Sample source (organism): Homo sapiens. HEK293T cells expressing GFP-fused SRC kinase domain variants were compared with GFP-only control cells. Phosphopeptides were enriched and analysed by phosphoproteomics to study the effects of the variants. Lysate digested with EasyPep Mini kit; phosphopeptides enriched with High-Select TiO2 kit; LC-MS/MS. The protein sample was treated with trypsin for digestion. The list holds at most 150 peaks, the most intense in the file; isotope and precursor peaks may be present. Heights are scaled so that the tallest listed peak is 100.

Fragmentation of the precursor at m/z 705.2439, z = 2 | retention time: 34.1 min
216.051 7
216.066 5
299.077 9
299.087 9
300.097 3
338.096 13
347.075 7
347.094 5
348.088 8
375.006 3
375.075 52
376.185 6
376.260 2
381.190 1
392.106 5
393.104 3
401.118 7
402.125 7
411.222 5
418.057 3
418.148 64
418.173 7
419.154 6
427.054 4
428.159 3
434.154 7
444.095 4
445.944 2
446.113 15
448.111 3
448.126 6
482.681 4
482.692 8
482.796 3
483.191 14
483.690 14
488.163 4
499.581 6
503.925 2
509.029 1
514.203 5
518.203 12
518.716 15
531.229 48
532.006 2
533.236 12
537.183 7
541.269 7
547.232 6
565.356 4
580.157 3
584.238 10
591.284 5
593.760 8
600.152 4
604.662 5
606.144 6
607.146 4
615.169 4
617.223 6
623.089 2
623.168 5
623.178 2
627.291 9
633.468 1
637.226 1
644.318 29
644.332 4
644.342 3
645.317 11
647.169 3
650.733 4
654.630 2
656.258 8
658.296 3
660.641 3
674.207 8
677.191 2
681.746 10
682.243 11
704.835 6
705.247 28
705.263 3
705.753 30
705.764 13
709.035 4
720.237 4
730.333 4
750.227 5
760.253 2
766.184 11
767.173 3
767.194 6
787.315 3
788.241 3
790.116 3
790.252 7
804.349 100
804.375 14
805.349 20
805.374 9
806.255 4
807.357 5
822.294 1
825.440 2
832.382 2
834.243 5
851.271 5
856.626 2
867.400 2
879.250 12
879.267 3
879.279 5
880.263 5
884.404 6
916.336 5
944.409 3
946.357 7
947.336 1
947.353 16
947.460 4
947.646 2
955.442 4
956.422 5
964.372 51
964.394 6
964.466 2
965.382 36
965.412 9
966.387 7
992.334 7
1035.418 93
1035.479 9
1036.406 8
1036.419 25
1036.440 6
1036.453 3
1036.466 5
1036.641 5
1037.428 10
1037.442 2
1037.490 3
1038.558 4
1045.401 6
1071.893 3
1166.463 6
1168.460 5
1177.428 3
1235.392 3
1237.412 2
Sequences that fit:
#1 Y[Phospho]MAC[Carbamidomethyl]C[Carbamidomethyl]LLY[Phospho]R (firm, 99%)
Modified residues: phosphorylation on Y1, carbamidomethylation on C4, carbamidomethylation on C5 and phosphorylation on Y8
Elemental formula: C54H86N14O20P2S3
Theoretical neutral mass: 1408.4780 Da
Precursor error: -3.4 ppm
Explained intensity: 57%
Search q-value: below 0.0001
Explained peaks: 347.08 -> a_2 | 375.08 -> b_2 | 392.11 -> int. AC[Carbamidomethyl]C[Carbamidomethyl] | 401.12 -> y_2-NH3 | 418.15 -> y_2 | 419.15 -> y_2 isotope | 434.15 -> int. C[Carbamidomethyl]C[Carbamidomethyl]L | 446.11 -> b_3 | 482.69 -> y_6++ | 514.20 -> y_3-NH3 | 518.20 -> y_7++ | 531.23 -> y_3 | 547.23 -> int. C[Carbamidomethyl]C[Carbamidomethyl]LL | 606.14 -> b_4 | 607.15 -> b_4 isotope | 627.29 -> y_4-NH3 | 644.32 -> y_4 | 645.32 -> y_4 isotope | 656.26 -> p-H3PO4++ | 705.25 -> p++ | 705.75 -> p++ isotope | 766.18 -> b_5 | 787.32 -> y_5-NH3 | 804.35 -> y_5 | 805.35 -> y_5 isotope | 879.25 -> b_6 | 947.35 -> y_6-NH3 | 964.37 -> y_6 | 965.38 -> y_6 isotope | 966.39 -> y_6 2nd isotope | 992.33 -> b_7 | 1035.42 -> y_7 | 1036.42 -> y_7 isotope | 1166.46 -> y_8 | 1235.39 -> b_8